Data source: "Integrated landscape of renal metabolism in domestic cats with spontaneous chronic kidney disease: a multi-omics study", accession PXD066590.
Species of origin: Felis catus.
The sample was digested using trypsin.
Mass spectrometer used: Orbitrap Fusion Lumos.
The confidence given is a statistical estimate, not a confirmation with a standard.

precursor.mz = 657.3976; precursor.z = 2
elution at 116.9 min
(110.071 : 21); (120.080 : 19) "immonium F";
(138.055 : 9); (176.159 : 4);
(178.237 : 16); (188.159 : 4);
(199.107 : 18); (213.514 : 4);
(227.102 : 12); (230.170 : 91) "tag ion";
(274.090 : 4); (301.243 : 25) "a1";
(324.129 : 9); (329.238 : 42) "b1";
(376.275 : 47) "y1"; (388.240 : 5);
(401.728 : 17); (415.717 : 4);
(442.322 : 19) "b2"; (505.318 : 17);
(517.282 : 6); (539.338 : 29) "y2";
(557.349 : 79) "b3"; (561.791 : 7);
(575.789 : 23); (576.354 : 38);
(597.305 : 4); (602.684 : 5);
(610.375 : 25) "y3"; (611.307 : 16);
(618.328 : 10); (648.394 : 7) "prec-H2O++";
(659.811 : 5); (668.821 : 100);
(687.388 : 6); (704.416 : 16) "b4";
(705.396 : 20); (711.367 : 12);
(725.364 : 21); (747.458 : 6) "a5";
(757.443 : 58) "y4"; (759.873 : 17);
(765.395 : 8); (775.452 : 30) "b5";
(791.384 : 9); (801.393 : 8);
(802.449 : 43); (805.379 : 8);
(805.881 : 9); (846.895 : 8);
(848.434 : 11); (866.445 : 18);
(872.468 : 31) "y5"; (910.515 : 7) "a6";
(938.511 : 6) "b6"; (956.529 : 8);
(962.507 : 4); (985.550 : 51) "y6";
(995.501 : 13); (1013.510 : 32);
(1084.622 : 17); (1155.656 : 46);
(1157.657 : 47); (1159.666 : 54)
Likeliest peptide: [+229.1629]-VLDFAYK[+229.1629] (confident, 99%)
PTMs: a TMT 6/10/11-plex tag on the N-terminus and a TMT 6/10/11-plex tag on K7
Mass error: +0.7 ppm
Bonds covered: 6 of 6
Protein match: Malic enzyme (ME3, A0ABI7YKI8)
Order not fixed by the main ion series: none